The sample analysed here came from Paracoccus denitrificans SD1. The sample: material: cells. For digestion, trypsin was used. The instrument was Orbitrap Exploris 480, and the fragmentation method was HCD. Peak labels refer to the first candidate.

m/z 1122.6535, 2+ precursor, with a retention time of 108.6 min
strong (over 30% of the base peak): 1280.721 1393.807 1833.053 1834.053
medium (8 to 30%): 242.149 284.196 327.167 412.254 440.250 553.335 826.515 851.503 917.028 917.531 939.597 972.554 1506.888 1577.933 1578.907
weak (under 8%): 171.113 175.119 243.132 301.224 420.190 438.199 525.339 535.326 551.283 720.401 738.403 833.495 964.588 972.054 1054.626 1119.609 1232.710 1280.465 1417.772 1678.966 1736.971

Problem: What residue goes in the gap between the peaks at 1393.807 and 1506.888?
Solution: The match is leucine or isoleucine (L/I): gap 113.081, residue mass 113.084.

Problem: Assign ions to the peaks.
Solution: 175.119 [y1] | 826.515 [y7] | 939.597 [y8] | 1054.626 [y9] | 1280.721 [y11] | 1393.807 [y12] | 1506.888 [y13] | 1577.933 [y14] | 1678.966 [y15] | 1833.053 [y17] | 917.028 [y17(2+)] | 171.113 [b2] | 284.196 [b3] | 412.254 [b4] | 851.503 [b9] | 964.588 [b10] | 972.054 [y18-H2O(2+)] | 972.554 [y18-NH3(2+)] | 720.401 [b8-H2O] | 833.495 [b9-H2O] | 242.149 [int. IQ] | 327.167 [int. PGTA] | 440.250 [int. PGTAI] | 553.335 [int. PGTAII] | 917.531 [y17(2+)+i] | 1834.053 [y17+i]

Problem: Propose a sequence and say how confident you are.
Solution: GLIQPGTAIIPEDLPVTQLLR, near certain

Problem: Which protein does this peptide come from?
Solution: UDP-N-acetylmuramoyl-tripeptide--D-alanyl-D-alanine ligase (murF, A1AZK5), residues 209 to 229.